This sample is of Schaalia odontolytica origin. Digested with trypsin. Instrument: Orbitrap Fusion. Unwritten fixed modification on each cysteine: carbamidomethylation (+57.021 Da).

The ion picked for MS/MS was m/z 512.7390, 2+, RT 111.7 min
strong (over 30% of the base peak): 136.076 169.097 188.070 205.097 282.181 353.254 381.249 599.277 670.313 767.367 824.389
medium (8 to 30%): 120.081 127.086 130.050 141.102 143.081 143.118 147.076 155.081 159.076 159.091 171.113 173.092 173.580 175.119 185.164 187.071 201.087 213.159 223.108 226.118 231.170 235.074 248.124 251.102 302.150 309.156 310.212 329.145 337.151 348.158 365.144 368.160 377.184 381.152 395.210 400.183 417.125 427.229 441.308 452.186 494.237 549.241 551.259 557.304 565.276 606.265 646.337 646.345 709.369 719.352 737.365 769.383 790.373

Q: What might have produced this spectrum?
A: EAGPAGDAHIS (very strong, 99%)

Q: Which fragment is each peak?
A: a2+ at 173.092, b2+ at 201.087, int(AGP) at 226.118, b4-H2O+ at 337.151, int(GDAH) at 381.152, y4+ at 427.229, int(PAGDAH) at 549.241, y6+ at 599.277, y7+ at 670.313, y8+ at 767.367, y9+ at 824.389

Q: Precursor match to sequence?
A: Theoretical m/z = 512.7383, thus error = +1.3 ppm.

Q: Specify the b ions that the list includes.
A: b2.

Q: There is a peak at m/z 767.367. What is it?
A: The ion y8+ gives the peak at m/z 767.367; it corresponds to the last 8 residues (PAGDAHIS), charge 1+.